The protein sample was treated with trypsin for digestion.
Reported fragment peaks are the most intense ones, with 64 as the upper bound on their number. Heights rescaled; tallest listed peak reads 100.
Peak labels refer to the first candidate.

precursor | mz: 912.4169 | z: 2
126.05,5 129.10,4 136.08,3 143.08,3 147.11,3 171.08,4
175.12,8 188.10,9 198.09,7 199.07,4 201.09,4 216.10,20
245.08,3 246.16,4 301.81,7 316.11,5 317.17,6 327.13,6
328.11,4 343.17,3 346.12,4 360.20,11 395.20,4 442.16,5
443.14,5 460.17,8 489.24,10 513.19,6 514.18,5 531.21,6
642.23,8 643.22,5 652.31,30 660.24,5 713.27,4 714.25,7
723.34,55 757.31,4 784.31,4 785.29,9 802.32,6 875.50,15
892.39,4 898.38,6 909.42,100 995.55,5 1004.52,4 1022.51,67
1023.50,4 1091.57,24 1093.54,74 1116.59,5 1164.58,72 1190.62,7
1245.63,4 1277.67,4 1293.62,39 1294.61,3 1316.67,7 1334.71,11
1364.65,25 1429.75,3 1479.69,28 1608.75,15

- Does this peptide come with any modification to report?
  None to report.

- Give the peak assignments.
  175.12 = y1 +R; 246.16 = y2 +A; 360.20 = y3 +N; 489.24 = y4 +E; 652.31 = y5 +Y; 723.34 = y6 +A; 909.42 = y7 +W; 1022.51 = y8 +L; 1093.54 = y9 +A; 1164.58 = y10 +A; 1293.62 = y11 +E; 1364.65 = y12 +A; 1479.69 = y13 +D; 216.10 = b2 +NT; 460.17 = b4 +ED; 531.21 = b5 +A; 660.24 = b6 +E; 802.32 = b8 +AA; 892.39 = y7-NH3; 198.09 = b2-H2O; 199.07 = b2-NH3; 327.13 = b3-H2O; 328.11 = b3-NH3; 442.16 = b4-H2O; 443.14 = b4-NH3; 513.19 = b5-H2O; 514.18 = b5-NH3; 642.23 = b6-H2O; 643.22 = b6-NH3; 713.27 = b7-H2O; 714.25 = b7-NH3; 784.31 = b8-H2O; 785.29 = b8-NH3; 898.38 = b9-NH3; 188.10 = a2; 143.08 = int(AA); 201.09 = int(AE); 245.08 = int(ED); 316.11 = int(EDA); 346.12 = int(TED); 136.08 = imm(Y)

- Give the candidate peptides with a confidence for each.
  NTEDAEAALWAYENAR (confident)

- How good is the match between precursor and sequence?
  From the calculated m/z, 912.4134, an error of +3.9 ppm follows.